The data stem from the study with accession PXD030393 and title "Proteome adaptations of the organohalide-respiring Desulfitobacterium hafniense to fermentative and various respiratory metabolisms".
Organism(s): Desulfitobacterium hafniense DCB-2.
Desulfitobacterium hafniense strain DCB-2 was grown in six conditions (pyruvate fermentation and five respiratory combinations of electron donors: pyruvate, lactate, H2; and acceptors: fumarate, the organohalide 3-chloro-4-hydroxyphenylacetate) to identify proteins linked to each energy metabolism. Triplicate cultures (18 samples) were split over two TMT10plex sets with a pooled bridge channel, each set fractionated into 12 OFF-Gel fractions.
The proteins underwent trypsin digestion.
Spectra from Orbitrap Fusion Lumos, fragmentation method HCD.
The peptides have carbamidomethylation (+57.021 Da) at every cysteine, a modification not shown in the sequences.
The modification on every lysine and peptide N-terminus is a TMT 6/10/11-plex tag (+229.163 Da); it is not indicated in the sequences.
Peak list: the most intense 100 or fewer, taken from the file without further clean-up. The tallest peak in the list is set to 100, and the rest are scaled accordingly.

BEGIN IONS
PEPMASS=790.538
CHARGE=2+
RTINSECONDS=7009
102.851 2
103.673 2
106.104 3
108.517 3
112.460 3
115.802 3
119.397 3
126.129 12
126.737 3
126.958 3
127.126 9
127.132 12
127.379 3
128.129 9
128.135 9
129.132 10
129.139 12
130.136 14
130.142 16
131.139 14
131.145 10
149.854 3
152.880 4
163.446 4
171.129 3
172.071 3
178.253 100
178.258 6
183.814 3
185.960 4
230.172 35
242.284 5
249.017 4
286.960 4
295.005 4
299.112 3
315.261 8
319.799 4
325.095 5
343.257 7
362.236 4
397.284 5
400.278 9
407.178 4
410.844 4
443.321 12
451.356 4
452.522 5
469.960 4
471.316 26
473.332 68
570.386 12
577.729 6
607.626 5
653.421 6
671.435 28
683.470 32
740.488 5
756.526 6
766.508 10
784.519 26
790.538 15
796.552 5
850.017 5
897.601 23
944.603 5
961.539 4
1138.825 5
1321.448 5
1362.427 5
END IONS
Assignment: IGAVTLLPLPK
Posterior probability: 0.99
Other candidates: none in contention
Modifications: only the fixed ones
Theoretical neutral mass: 1579.0478 Da
Explained intensity: 63%
Backbone bonds with an ion: 8 of 10
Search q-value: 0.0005
Organism: Desulfitobacterium hafniense
Observed mass: 1579.061 Da
Residues whose order the peaks leave open: P8-L9, P10-K11
Peak labels: {"473.332": "y2", "230.172": "cleaved tag", "683.470": "y4", "671.435": "b5", "471.316": "b3", "784.519": "b6", "897.601": "b7", "130.142": "reporter", "790.538": "precursor(2+)", "131.139": "reporter", "130.136": "reporter", "570.386": "b4", "127.132": "reporter", "443.321": "a3", "129.139": "reporter", "126.129": "reporter", "129.132": "reporter", "766.508": "b6-H2O", "131.145": "reporter", "128.129": "reporter", "400.278": "b2", "127.126": "reporter", "128.135": "reporter", "315.261": "a1", "343.257": "b1", "653.421": "b5-H2O", "756.526": "a6", "796.552": "y5"}